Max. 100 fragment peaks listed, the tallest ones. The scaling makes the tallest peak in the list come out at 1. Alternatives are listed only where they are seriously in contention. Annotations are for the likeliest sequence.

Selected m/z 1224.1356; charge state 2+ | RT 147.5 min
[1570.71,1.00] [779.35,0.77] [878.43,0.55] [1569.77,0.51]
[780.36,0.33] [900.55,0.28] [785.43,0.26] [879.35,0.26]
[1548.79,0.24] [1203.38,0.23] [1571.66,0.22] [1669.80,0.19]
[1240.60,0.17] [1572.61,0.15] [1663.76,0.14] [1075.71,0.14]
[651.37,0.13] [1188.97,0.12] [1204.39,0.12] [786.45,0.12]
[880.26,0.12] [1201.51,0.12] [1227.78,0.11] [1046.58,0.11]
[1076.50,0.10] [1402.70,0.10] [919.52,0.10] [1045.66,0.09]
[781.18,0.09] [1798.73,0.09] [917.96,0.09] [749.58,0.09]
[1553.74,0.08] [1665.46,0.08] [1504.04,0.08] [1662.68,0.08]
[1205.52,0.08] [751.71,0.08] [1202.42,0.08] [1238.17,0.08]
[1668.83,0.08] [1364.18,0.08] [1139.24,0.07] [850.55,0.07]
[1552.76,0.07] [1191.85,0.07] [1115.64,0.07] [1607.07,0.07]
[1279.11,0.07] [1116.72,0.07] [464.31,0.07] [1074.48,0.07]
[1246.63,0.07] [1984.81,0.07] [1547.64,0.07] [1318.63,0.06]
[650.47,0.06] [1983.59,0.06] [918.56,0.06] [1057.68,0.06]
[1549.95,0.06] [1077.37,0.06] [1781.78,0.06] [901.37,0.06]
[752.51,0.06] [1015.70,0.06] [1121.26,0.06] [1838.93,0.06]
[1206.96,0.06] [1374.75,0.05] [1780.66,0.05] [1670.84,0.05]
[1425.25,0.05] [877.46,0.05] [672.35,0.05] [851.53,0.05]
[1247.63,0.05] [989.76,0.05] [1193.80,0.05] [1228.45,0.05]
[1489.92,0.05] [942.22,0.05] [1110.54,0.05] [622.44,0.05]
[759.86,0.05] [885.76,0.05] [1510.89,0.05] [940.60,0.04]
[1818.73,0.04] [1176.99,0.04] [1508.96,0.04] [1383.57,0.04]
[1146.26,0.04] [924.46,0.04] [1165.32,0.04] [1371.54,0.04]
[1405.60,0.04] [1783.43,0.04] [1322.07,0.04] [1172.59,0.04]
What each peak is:
779.35 → b4
878.43 → b5
1569.77 → y14
780.36 → b4 isotope
900.55 → y8
785.43 → y7
879.35 → b5 isotope
786.45 → y7 isotope
1201.51 → y10
1046.58 → b7
1662.68 → b12
1202.42 → y10 isotope
1668.83 → y15
850.55 → a5
1552.76 → y14-NH3
1115.64 → b8-H2O
464.31 → b2
1246.63 → b9
1547.64 → b11
901.37 → y8 isotope
672.35 → y6
1247.63 → b9 isotope
622.44 → a3
Top candidate: [+229.1629]-SFWEVPASIWDDINNVGLR
Reliability: firm, 99%
Runners-up: nothing close
Monoisotopic mass: 2446.2484 Da | Error: +3.4 ppm | Explained intensity: 37% | Protein: Dehydrogenase/reductase SDR family member 1 (Dhrs1, Q99L04) | Position in protein: 107-125 | Residues whose order the peaks leave open: S1-F2, W3-E4, P6-A7, S8-I9, W10-D11, N14-R19

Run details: Sample species: Mus musculus. Protein cleavage by trypsin. These are CID spectra acquired on LTQ Orbitrap Velos. Fragment m/z values are accurate only to about 0.5.